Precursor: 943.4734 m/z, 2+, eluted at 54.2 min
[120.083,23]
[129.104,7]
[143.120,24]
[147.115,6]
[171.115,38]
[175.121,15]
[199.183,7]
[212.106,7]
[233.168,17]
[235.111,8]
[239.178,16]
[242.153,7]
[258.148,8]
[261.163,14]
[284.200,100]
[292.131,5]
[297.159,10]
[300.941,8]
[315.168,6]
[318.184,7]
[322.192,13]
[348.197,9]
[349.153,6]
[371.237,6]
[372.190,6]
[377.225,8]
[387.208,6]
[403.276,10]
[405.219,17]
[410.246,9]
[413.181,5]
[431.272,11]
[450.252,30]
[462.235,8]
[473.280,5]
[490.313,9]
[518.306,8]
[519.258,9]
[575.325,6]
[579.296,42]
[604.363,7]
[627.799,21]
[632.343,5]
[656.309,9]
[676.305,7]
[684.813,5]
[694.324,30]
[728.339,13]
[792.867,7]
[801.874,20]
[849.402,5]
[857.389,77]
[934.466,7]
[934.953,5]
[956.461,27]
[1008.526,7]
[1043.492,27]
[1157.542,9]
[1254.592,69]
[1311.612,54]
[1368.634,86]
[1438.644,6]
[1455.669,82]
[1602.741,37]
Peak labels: [(120.083, "immonium F"), (143.120, "a2"), (171.115, "b2"), (175.121, "y1"), (212.106, "internal PN"), (233.168, "internal IF-28"), (235.111, "internal FS"), (261.163, "internal IF"), (284.200, "b3"), (292.131, "internal FSG"), (322.192, "y2"), (348.197, "internal IFS"), (349.153, "internal FSGG"), (403.276, "a4"), (405.219, "internal IFSG"), (431.272, "b4"), (450.252, "y4"), (490.313, "a5"), (518.306, "b5"), (575.325, "b6"), (579.296, "y5"), (627.799, "y11(2+)"), (632.343, "b7"), (656.309, "y12(2+)"), (676.305, "internal PNSVYD"), (694.324, "y6"), (728.339, "y14(2+)"), (792.867, "y15-18(2+)"), (801.874, "y15(2+)"), (857.389, "y7"), (934.466, "parent-18(2+)"), (934.953, "parent-17(2+)"), (956.461, "y8"), (1043.492, "y9"), (1157.542, "y10"), (1254.592, "y11"), (1311.612, "y12"), (1368.634, "y13"), (1438.644, "y14-17"), (1455.669, "y14"), (1602.741, "y15")]
Leading candidate: GIIFSGGPNSVYDEGAFR - 0.99
Modifications: none; Theoretical neutral mass: 1884.9006 Da; Matched intensity: 86%; Protein match: GMP synthase [glutamine-hydrolyzing] (guaA, A0AAW9K3B7); Organism: Carnobacterium maltaromaticum

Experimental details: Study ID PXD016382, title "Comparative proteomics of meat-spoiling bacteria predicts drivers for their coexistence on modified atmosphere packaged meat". Sample conditions: material: bacterial cells; medium: meat simulation medium; time: exponential growth phase. The protease used was trypsin. MS2 spectra: HCD, acquired on Q Exactive HF-X.